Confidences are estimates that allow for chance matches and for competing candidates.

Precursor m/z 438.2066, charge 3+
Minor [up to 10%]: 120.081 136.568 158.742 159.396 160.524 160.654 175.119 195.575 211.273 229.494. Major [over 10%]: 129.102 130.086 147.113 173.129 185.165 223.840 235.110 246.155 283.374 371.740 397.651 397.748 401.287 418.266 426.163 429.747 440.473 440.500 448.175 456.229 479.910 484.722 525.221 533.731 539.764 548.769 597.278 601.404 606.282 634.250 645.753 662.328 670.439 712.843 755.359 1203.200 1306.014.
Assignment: TDANGALVDISAK with a calcium ion in place of two protons (+37.947 Da) (unlocalised) 0.40
Assigned peaks: 129.102 [y1-H2O] | 130.086 [y1-NH3] | 147.113 [y1] | 418.266 [y4] | 456.229 [y9²⁺] | 539.764 [y11-H2O²⁺] | 548.769 [y11²⁺] | 597.278 [y12-H2O²⁺] | 606.282 [y12²⁺]

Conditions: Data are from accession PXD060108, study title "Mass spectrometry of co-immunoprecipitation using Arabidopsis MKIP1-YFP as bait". Sample from Arabidopsis thaliana. The sample: strain: Col-0; extract: anti-YFP co-immunoprecipitate. Protease for the digest: trypsin. The spectra were recorded on Q Exactive. Charge deconvolution was applied to those fragments whose charge was readable.